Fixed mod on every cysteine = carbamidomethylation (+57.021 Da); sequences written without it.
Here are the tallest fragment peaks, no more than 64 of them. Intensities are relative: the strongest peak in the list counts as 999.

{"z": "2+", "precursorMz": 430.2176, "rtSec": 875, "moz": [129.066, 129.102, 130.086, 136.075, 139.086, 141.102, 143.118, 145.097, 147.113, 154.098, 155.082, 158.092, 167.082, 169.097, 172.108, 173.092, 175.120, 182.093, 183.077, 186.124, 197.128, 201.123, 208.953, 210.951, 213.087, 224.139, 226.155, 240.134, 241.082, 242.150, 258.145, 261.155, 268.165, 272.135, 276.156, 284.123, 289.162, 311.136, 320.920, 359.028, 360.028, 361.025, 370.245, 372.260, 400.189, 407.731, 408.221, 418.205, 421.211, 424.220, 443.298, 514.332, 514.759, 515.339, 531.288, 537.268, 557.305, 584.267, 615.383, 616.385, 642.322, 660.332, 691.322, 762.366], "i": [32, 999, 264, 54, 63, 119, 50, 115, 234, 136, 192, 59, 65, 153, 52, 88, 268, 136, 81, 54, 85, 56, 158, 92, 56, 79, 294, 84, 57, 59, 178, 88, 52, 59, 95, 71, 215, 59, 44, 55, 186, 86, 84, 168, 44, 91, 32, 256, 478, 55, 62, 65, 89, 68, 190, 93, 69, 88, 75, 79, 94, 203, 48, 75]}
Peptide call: QAEIENR 0.99
Molecular formula: C34H58N12O14; Bond coverage: 5 of 6; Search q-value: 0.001; Source protein: Paralemmin-1 (PALM, F1N3Q4); Position in protein: 25-31; Organism: Bos taurus
Peak labels: 175.12 (y1), 289.16 (y2), 418.21 (y3), 531.29 (y4), 660.33 (y5), 158.09 (y1-NH3), 272.14 (y2-NH3), 642.32 (y5-H2O), 182.09 (b2-H2O), 183.08 (b2-NH3), 311.14 (b3-H2O), 424.22 (b4-H2O), 172.11 (a2), 421.21 (p-H2O^2)

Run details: The biological material was derived from Bos taurus. Conditions of this sample: material: lens cortex (laser capture microdissected). Enzymatic digestion was performed using trypsin. Mass spectrometer: Q Exactive Plus. Fragmentation method: HCD.